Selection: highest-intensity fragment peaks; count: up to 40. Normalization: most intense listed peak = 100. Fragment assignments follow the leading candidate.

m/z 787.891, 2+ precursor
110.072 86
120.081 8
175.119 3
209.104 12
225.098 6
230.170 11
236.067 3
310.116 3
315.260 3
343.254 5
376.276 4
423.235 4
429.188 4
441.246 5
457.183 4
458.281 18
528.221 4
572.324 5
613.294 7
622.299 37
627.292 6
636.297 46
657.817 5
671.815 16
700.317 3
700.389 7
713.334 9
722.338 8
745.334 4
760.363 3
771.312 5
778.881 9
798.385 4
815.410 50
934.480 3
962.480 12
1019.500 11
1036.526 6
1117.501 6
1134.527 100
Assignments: y4 at 441.246 | y6 at 613.294 | y7 at 760.363 | y10 at 1117.501 | b1 at 343.254 | b2 at 458.281 | b3 at 572.324 | b4 at 700.389 | b5 at 815.410 | b6 at 962.480 | b7 at 1019.500 | b8 at 1134.527 | b9²⁺ at 636.297 | b10²⁺ at 671.815 | b11²⁺ at 722.338 | y4-H2O at 423.235 | y8-H2O²⁺ at 429.188 | b5-NH3 at 798.385 | b9-H2O²⁺ at 627.292 | b11-H2O²⁺ at 713.334 | a1 at 315.260 | a6 at 934.480 | p-H2O²⁺ at 778.881 | HA internal at 209.104 | GDH internal at 310.116 | FGDH internal at 457.183 | immonium H at 110.072 | immonium F at 120.081 | whole tag at 230.170
Rank 1: (tmt)-LDNQDFGDHATL
Est. probability: 99%
Mods: a TMT 6/10/11-plex tag on the N-terminus; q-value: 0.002; From protein: Alpha-2-antiplasmin (Serpinf2, Q61247); Position in protein: 52-63; Protein's organism: Mus musculus; Observed mass: 1573.767 Da; Cleavage: one end was not made by the enzyme

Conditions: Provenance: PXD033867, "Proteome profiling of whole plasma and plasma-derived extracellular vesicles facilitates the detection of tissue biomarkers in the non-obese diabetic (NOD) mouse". Organism: Mus musculus. Conditions of this sample: strain: NOD; fraction: HiRIEF fraction 02. Digestion: trypsin. MS2 spectra: HCD, acquired on Q Exactive HF.